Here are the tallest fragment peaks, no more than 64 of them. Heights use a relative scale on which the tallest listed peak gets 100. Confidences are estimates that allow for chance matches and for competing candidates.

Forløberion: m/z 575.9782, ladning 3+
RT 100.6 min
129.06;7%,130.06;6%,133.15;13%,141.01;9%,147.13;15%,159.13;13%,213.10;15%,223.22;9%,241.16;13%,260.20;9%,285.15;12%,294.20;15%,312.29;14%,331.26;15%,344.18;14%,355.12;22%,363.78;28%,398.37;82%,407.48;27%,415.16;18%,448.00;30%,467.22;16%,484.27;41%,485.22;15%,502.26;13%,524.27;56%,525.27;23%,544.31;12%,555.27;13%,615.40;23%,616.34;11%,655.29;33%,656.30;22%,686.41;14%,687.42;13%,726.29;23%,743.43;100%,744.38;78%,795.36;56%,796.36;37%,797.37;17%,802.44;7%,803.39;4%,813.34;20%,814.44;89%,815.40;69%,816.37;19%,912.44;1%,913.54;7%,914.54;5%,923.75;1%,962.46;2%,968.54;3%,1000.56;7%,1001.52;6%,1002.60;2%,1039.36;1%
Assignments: 743.43 is y8 | 814.44 is y9 | 795.36 is b8-H2O | 524.27 is b5 | 796.36 is b8-H2O M+1 | 655.29 is b6 | 448.00 is b9-H2O^2+ | 615.40 is y6 | 525.27 is b5 M+1 | 726.29 is b7 | 813.34 is b8 | 294.20 is b3-H2O | 331.26 is y3 | 147.13 is y1 | 213.10 is a2 | 686.41 is y7 | 312.29 is b3 | 241.16 is b2 | 544.31 is y5 | 616.34 is y6 M+1 | 223.22 is b2-H2O | 260.20 is y2 | 129.06 is y1-H2O | 913.54 is y10 | 1000.56 is y11 | 914.54 is y10 M+1 | 912.44 is b9
Rank 1: [+26.0157]-ITAPDMASVAGAANVAIK
P(correct): 85%
Other contenders: other - 15%
Modified residues: an acetaldehyde adduct on the N-terminus | Precursor mass error: -0.2 ppm | Intensity explained: 53% | Cleavages seen: 14 of 17 | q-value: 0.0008 | Residues the ladder does not order: I1-T2, P4-D5, N14-V15

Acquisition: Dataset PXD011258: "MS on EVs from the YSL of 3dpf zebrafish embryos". Sample: Danio rerio. Conditions of this sample: material: extracellular vesicles. For digestion, trypsin was used. The instrument in this experiment was LTQ Orbitrap; ions were fragmented by HCD. Fragment m/z values are accurate only to about 0.5.